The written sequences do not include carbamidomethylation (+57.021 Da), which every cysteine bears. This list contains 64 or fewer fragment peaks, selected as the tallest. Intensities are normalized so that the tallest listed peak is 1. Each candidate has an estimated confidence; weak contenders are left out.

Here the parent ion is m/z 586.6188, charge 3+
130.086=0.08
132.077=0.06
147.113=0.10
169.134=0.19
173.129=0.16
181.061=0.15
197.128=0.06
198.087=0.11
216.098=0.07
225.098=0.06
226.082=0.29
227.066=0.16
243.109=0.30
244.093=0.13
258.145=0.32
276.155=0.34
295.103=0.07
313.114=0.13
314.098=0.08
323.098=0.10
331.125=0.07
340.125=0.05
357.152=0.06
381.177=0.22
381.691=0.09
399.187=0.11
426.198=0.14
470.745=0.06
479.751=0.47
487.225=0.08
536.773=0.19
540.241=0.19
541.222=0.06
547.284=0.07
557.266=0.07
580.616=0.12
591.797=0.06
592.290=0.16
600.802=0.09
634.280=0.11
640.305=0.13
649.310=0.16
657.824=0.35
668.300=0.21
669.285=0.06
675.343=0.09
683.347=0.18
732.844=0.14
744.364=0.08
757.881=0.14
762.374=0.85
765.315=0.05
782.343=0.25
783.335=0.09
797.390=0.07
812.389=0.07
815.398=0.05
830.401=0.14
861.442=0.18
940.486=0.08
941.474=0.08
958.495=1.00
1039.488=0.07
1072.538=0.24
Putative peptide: QDSLNQNPVSQRDEK [high]
Modifications: none | Calculated mass: 1756.8340 Da | Mass error: +0.3 ppm | Explained intensity: 81% | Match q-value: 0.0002 | Taxon: Mus musculus | Precursor neutral mass: 1756.835 Da | Order not fixed by the main ion series: R12-D13
Peaks accounted for:
mz,ion
147.113,y1
276.155,y2
547.284,y4
675.343,y5
762.374,y6
381.691,y6^2
861.442,y7
958.495,y8
479.751,y8^2
1072.538,y9
536.773,y9^2
600.802,y10^2
657.824,y11^2
757.881,y13^2
815.398,y14^2
244.093,b2
331.125,b3
130.086,y1-17
258.145,y2-18
744.364,y6-18
940.486,y8-18
941.474,y8-17
470.745,y8-18^2
591.797,y10-18^2
592.290,y10-17^2
649.310,y11-17^2
226.082,b2-18
227.066,b2-17
313.114,b3-18
314.098,b3-17
426.198,b4-18
540.241,b5-18
541.222,b5-17
668.300,b6-18
669.285,b6-17
782.343,b7-18
732.844,b13-18^2
216.098,a2
580.616,precursor-18^3
169.134,PV-28 internal
197.128,PV internal
243.109,NQ internal
357.152,NQN internal
487.225,SQRD internal
683.347,PVSQRD internal

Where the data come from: The biological source of the sample is Mus musculus. Sample details: genotype: PSD95-GFP knock-in, Cre in CaMKII excitatory neurons; neuron type: excitatory; extract: GFP nanobody pull-down of PSD95 complexes. The protease here was trypsin. Measured on LTQ (HCD).